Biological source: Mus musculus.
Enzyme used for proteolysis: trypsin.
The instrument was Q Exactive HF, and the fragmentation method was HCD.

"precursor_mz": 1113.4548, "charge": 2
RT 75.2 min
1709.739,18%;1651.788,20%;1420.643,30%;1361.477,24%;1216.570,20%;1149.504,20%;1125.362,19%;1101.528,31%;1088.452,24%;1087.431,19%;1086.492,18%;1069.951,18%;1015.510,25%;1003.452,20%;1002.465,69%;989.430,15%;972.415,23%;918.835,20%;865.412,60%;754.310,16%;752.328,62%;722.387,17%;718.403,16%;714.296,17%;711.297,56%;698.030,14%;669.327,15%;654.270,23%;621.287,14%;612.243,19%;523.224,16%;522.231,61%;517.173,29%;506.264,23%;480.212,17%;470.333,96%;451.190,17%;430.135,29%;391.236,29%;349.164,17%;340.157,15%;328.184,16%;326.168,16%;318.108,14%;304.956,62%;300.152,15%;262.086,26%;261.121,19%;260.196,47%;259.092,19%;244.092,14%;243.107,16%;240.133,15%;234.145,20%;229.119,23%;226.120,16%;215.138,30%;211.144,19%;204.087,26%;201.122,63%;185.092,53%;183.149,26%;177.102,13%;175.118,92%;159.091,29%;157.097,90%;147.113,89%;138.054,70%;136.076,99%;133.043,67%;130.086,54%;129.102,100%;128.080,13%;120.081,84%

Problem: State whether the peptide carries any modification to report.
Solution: Yes. Modification list: carbamidomethylation on C3 and carbamidomethylation on C6.

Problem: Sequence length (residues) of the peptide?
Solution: The peptide has 19 residues.

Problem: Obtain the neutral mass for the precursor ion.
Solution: 2224.895 Da, where the mass equals 2 times (m/z − 1.00728).

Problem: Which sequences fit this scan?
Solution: SPC(+57.02)GDC(+57.02)EGFDVHIMDDMIK 90%

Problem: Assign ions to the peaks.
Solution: [(120.081, "immonium F"), (129.102, "y1-H2O"), (130.086, "y1-NH3"), (133.043, "immonium C(cam)"), (147.113, "y1"), (157.097, "a2"), (185.092, "b2"), (260.196, "y2"), (391.236, "y3"), (430.135, "int(PC(+57.02)GD)"), (506.264, "y4"), (517.173, "b5"), (621.287, "y5"), (752.328, "y6"), (865.412, "y7"), (1002.465, "y8"), (1069.951, "y18^2+"), (1101.528, "y9"), (1125.362, "b10"), (1216.570, "y10"), (1361.477, "b12"), (1420.643, "y12"), (1709.739, "y14")]

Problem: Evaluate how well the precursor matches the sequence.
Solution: Taking 1113.4522 as the calculated m/z, the error equals +2.4 ppm.

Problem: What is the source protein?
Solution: Protein arginine N-methyltransferase 7 (Prmt7, Q922X9), residues 532 to 550.

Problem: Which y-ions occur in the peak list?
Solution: y1, y2, y3, y4, y5, y6, y7, y8, y9, y10, y12, y14 and y18.

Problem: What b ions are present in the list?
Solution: b2, b5, b10 and b12.